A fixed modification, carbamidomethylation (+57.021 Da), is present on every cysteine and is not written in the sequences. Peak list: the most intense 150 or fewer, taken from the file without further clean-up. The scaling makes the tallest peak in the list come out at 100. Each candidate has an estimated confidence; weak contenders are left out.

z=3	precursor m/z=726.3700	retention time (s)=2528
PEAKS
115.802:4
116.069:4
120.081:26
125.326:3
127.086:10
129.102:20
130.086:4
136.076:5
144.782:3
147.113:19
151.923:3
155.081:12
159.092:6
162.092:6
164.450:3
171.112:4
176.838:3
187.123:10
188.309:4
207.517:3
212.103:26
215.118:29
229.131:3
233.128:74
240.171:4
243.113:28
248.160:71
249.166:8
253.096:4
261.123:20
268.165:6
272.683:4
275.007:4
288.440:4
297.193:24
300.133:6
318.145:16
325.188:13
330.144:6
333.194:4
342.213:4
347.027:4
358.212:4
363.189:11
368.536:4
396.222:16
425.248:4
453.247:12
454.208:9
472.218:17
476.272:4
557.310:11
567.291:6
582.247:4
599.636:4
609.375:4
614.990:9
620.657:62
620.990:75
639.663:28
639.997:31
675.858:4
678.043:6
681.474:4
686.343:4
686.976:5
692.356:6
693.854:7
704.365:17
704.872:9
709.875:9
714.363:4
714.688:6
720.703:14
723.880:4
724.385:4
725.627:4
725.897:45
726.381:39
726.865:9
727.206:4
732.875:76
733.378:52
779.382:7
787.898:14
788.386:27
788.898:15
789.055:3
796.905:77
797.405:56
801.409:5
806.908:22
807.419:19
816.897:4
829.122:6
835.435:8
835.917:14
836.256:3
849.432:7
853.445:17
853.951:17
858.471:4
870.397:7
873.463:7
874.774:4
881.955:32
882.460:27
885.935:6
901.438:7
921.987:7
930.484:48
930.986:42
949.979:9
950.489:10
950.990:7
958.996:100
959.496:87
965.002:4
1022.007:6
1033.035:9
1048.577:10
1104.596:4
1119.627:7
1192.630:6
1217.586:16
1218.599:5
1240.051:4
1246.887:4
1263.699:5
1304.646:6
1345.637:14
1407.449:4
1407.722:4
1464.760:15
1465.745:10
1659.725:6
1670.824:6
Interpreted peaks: y20++ = 958.996, y20++ M+1 = 959.496, y16++ = 796.905, y15++ = 732.875, y19+++ M+1 = 620.990, a2 = 233.128, y2 = 248.160, y19+++ = 620.657, y16++ M+1 = 797.405, y15++ M+1 = 733.378, y19++ = 930.484, y19++ M+1 = 930.986, y18++ = 881.955, y20+++ M+1 = 639.997, b2-H2O = 243.113, y20+++ = 639.663, y16-NH3++ = 788.386, y18++ M+1 = 882.460, F immonium = 120.081, GPG internal = 212.103, y1-H2O = 129.102, b2 = 261.123, y1 = 147.113, y14++ = 704.365, y17++ = 853.445, y17++ M+1 = 853.951, b5 = 472.218, b3 = 318.145, PGLQ internal = 396.222, y16-H2O++ = 787.898, GPGL internal = 325.188, PGLQG internal = 453.247, GP internal = 155.081, y3 = 363.189, GP-CO internal = 127.086, y9 = 1048.577, y14++ M+1 = 704.872, b5-H2O = 454.208, y2 M+1 = 249.166, y11 = 1192.630, PGL internal = 268.165, b6-H2O = 567.291, b3-H2O = 300.133, y13++ = 675.858, y14 = 1407.722, y4 = 476.272, GL internal = 171.112, y1-NH3 = 130.086, y6 = 724.385, y2-NH3++ = 116.069
Proposed peptides:
#1 (ac)-AFGPGLQGGSAGSPARFTIDTK [secure, 99%]
Mods: acetylation on the N-terminus | Molecular formula: C96H149N27O31 | Calculated mass: 2176.0913 Da | Error: -1.4 ppm | Explained intensity: 67% | Backbone bonds with an ion: 15 of 21 | Organism: Homo sapiens | Observed mass: 2176.088 Da | Order taken from the database: A1-F2, S10-A11, G12-S13, P14-R16, F17-T18

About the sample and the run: The sample originates from Homo sapiens. Enzyme used for proteolysis: trypsin. Peptide fragmentation: HCD.